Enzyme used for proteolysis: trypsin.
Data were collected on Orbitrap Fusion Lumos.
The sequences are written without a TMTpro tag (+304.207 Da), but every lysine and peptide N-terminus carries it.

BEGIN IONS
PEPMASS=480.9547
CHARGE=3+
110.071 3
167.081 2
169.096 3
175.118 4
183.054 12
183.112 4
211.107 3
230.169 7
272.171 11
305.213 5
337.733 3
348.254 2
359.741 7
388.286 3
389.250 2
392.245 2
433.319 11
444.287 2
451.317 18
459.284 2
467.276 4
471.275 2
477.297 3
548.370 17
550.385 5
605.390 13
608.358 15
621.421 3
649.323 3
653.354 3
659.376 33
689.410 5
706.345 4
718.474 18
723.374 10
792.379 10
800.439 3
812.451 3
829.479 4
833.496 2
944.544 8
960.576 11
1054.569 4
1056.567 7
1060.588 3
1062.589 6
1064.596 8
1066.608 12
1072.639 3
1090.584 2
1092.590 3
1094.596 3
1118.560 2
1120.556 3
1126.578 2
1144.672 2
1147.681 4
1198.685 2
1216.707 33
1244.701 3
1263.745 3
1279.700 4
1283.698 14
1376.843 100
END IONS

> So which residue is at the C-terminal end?
The residue is lysine (K).

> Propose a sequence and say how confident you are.
RM[Oxidation]DIGPK [very strong]

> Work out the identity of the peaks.
m/z 659.376: b3-CH4SO
m/z 451.317: y1
m/z 718.474: y4
m/z 548.370: y2
m/z 605.390: y3
m/z 433.319: a1
m/z 723.374: b3
m/z 359.741: y4++
m/z 305.213: whole tag
m/z 829.479: b5-CH4SO
m/z 706.345: b3-NH3
m/z 833.496: y5